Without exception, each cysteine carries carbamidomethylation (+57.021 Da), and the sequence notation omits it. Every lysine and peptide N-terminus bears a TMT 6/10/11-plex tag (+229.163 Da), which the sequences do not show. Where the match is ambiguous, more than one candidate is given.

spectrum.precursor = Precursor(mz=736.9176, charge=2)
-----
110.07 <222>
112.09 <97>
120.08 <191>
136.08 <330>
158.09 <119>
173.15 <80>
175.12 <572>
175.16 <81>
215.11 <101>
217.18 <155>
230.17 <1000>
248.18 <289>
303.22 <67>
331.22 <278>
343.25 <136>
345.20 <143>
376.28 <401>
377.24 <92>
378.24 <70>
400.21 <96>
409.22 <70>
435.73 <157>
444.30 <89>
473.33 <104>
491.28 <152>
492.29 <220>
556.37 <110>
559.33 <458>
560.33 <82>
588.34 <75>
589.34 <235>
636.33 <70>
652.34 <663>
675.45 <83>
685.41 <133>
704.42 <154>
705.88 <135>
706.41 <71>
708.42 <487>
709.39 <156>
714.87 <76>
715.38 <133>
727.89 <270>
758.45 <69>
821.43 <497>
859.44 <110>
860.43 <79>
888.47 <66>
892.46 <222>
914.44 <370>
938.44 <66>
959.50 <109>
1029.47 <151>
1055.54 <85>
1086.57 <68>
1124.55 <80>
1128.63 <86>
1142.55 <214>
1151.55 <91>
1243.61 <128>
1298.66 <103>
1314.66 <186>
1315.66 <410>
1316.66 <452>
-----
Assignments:
| m/z | ion |
|---|---|
| 175.12 | y1 +R |
| 758.45 | y7 |
| 1128.63 | y11 |
| 345.20 | b1 +D |
| 715.38 | b5 |
| 859.44 | b7 +SG |
| 1086.57 | b9 +LN |
| 158.09 | y1-NH3 |
| 112.09 | imm. R-NH3 |
| 230.17 | whole tag |
Top hit: DAGQ(+0.98)ISGLNVLR, low, 45% or something else, low, 55%

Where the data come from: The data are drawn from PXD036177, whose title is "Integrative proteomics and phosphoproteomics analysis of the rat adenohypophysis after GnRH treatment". The sample was prepared from Rattus norvegicus. The sample: material: adenohypophysis; multiplexed conditions: negative control and GnRH (gonadorelin) treated. Proteins were subjected to digestion with trypsin. Measured on Q Exactive HF (HCD).